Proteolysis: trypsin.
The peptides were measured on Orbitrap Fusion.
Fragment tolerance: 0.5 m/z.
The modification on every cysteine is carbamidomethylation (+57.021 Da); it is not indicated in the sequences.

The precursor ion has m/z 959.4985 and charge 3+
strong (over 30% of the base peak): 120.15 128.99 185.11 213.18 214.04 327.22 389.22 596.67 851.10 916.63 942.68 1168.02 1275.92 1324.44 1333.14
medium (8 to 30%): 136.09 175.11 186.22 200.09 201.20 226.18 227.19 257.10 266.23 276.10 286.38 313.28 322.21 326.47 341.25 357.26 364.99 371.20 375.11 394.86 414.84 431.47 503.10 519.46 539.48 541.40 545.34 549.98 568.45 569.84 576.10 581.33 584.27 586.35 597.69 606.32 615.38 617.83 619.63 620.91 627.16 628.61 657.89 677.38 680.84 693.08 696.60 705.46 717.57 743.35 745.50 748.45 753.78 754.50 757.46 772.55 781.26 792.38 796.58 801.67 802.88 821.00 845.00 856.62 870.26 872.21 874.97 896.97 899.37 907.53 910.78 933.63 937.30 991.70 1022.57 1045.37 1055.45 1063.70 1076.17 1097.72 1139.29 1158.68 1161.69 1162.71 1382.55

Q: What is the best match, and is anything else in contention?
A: IVNSEGSFLNSHTTINVFGNSLGVLEK
Assignment confidence: near certain, 99%

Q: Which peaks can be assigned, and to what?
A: a2+ = 185.11, y22++ = 1168.02, y25++ = 1333.14, b2+ = 213.18, y9+ = 916.63, immonium F = 120.15, y24+++ = 851.10, y24++ = 1275.92, b3+ = 327.22, y3+ = 389.22, y5+ = 545.34, y21++ = 1139.29, y10+ = 1063.70, y3-H2O+ = 371.20, y7+ = 745.50, y15++ = 796.58, y2+ = 276.10, b17++ = 907.53, y26++ = 1382.55

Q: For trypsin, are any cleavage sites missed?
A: No missed cleavages.

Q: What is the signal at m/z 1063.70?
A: m/z 1063.70 represents y10+, namely the last 10 residues (FGNSLGVLEK), charge 1+.